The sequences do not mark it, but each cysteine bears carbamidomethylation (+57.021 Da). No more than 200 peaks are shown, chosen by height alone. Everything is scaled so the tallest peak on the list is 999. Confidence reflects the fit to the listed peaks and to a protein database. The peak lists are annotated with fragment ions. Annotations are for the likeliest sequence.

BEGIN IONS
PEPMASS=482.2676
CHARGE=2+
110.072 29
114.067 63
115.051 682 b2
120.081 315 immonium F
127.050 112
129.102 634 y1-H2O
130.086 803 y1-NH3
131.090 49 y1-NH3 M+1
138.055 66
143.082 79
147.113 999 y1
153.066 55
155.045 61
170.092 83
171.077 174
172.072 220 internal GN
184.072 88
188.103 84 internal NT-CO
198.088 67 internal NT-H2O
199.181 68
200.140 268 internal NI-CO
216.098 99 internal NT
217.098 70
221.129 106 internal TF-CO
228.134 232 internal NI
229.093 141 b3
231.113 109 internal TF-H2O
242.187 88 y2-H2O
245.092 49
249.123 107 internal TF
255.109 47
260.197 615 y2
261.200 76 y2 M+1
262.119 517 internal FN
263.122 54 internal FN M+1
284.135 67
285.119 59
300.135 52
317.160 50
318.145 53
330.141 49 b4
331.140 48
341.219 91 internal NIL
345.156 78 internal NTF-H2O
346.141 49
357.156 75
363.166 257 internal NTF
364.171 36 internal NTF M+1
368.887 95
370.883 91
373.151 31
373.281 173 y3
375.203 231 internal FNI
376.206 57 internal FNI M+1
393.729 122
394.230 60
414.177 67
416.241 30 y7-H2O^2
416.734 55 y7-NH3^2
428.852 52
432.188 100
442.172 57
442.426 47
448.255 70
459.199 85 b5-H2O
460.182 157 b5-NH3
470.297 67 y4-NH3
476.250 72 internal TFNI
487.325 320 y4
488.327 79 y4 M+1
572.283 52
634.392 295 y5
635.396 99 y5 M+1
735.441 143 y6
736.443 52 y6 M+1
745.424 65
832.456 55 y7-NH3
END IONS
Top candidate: GGNTFNILK
Probability correct: 99%
Also possible: -
PTMs: none | Backbone bonds with an ion: 7 of 8 | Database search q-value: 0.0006 | Measured neutral mass: 962.521 Da | Peptide ends: one end was not made by the enzyme

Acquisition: The sample comes from Rattus norvegicus. Scent marks, urine or clitoral gland extracts diluted in 25 mM ammonium bicarbonate, in-solution trypsin digestion; nanoLC C18 (50 cm) 3-40% acetonitrile gradient, Q Exactive or Q Exactive HF, DDA top-10 HCD, label-free quantification. The proteins underwent trypsin digestion.